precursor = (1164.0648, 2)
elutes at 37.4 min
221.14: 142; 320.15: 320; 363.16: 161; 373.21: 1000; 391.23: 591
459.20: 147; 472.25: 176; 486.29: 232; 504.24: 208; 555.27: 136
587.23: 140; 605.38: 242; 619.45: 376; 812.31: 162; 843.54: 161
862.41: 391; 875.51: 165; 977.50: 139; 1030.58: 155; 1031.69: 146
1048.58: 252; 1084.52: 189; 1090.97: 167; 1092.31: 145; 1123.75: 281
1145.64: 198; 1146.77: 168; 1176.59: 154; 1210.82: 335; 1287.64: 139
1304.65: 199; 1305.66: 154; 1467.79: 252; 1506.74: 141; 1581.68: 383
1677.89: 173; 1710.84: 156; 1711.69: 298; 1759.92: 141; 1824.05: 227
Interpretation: TFAAILENYQQADGSVM[Oxidation]VPEK
Confidence: 99%
Calculated monoisotopic mass: 2326.1151 Da
Error: -0.0 ppm
Intensity explained: 64%
Bonds covered: 14 of 20
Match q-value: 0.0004
Precursor neutral mass: 2326.115 Da
Peak assignments: y3 (373.21), y4 (472.25), y5 (619.45), y8 (862.41), y9 (977.50), y10 (1048.58), y11 (1176.59), y12 (1304.65), y13 (1467.79), y14 (1581.68), y15 (1710.84), y16 (1824.05), b3 (320.15), b4 (391.23), b5 (504.24), y10-H2O (1030.58), y12-NH3 (1287.64), b5-H2O (486.29), b8-NH3 (843.54), a2 (221.14), a4 (363.16), y12 isotope (1305.66)

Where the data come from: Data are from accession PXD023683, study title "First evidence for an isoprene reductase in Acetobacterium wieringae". The sample: organism: enrichment culture (Acetobacterium wieringae and Comamonas sp.); material: cells; medium: H2/bicarbonate minimal medium; treatment: no isoprene; time: 10 days. Enzyme: trypsin. Tandem mass spectra were obtained on Orbitrap Fusion Lumos by means of HCD fragmentation. MS2 resolution: low (0.5 m/z tolerance).